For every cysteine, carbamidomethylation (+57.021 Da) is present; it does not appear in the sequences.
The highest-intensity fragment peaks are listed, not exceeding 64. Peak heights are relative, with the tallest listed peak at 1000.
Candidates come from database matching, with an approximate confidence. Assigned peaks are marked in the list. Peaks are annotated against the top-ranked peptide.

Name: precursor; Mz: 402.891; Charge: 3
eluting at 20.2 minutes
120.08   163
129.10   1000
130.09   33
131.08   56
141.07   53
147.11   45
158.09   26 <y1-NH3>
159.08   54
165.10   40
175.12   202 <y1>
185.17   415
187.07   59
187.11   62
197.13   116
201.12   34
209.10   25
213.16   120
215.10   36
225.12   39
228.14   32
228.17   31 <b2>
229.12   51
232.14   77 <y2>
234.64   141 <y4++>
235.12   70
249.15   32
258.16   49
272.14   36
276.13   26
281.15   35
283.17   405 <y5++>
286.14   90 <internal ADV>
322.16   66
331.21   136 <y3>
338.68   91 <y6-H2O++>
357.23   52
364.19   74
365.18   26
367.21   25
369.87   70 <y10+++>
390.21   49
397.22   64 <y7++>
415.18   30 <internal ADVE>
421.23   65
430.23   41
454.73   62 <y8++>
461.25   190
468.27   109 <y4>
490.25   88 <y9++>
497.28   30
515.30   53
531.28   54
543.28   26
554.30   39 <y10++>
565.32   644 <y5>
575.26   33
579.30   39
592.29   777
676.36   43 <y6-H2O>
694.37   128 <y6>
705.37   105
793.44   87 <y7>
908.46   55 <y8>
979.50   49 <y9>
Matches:
1) VKADVEPHVGR | 99%
Molecular formula: C52H87N17O16 | Bond coverage: 10 of 10 | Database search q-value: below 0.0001 | From protein: AT-rich interactive domain-containing protein 4A isoform X2 (LOC113504862, A0A7E5WQX1) | Residues: 160-170 | Observed mass: 1205.651 Da | Order not shown by the fragments: none

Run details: Taxon: Trichoplusia ni. Sample details: strain: High Five cells; material: purified recombinant human UBR4/KCMF1/CALM1 complex with copurified insect proteins; extract: HisTrap affinity and size-exclusion purification. Digest: trypsin. Fragmentation by HCD; spectra measured on Orbitrap Exploris 480.